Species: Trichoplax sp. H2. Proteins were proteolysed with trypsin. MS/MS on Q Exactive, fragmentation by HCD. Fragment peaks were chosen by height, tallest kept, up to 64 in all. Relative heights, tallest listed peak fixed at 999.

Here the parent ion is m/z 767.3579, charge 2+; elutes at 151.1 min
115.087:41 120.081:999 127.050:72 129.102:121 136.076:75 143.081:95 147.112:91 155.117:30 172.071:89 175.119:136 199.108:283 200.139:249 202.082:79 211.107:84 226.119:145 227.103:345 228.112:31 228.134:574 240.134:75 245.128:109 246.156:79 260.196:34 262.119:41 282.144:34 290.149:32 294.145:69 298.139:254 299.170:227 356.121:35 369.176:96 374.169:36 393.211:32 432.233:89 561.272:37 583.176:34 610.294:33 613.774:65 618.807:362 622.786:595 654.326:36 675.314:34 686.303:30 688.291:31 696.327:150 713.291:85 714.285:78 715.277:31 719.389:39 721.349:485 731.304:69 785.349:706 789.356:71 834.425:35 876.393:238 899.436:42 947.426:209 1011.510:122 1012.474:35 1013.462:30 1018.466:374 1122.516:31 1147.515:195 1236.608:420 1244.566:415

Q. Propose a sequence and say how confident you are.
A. AAFPEAASNNEWAR - 99%

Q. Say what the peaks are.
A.
115.087 → a2
120.081 → imm F
143.081 → b2
175.119 → y1
246.156 → y2
290.149 → b3
298.139 → int(PEA)
369.176 → int(PEAA)
374.169 → int(FPE)
432.233 → y3
561.272 → y4
613.774 → y11-H2O(2+)
622.786 → y11(2+)
675.314 → y5
696.327 → y12(2+)
789.356 → y6
876.393 → y7
947.426 → y8
1018.466 → y9
1147.515 → y10
1244.566 → y11